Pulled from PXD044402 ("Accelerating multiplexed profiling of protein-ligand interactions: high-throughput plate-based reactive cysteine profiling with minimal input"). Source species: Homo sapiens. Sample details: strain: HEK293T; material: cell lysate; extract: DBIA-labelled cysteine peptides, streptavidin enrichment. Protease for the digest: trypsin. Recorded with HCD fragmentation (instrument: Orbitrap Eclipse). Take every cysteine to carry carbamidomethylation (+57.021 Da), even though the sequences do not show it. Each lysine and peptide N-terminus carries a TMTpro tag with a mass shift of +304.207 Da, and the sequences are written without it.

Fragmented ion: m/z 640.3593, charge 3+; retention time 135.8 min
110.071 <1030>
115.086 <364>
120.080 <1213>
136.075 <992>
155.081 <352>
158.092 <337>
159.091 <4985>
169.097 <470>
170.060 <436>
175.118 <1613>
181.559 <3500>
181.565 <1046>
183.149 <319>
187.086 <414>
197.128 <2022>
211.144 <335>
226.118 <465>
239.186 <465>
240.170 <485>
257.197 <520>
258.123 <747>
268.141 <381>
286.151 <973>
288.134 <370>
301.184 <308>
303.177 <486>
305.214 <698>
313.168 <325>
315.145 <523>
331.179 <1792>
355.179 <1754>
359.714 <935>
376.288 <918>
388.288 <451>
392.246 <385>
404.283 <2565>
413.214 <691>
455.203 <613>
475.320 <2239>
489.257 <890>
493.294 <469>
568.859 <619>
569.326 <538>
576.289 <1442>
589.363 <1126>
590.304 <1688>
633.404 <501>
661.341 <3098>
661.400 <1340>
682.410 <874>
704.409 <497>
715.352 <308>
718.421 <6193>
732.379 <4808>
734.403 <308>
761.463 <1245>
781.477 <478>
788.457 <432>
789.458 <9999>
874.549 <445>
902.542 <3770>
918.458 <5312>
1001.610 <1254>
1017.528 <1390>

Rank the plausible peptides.
VAWGALVWAATWQR
Confidence: 0.99

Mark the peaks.
| m/z | ion |
|---|---|
| 158.092 | y1-NH3 |
| 159.091 | imm(W) |
| 175.118 | y1 |
| 258.123 | AW internal |
| 286.151 | y2-NH3 |
| 288.134 | TW internal |
| 303.177 | y2 |
| 305.214 | tag ion |
| 315.145 | WQ internal |
| 376.288 | a1 |
| 404.283 | b1 |
| 475.320 | b2 |
| 489.257 | y3 |
| 590.304 | y4 |
| 633.404 | a3 |
| 661.341 | y5 |
| 661.400 | b3 |
| 715.352 | y6-NH3 |
| 718.421 | b4 |
| 732.379 | y6 |
| 761.463 | a5 |
| 789.458 | b5 |
| 874.549 | a6 |
| 902.542 | b6 |
| 918.458 | y7 |
| 1001.610 | b7 |
| 1017.528 | y8 |

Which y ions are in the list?
y1, y2, y3, y4, y5, y6, y7 and y8.

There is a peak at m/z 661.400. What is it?
At m/z 661.400: b3, corresponding to the first 3 residues (VAW), charge 1+.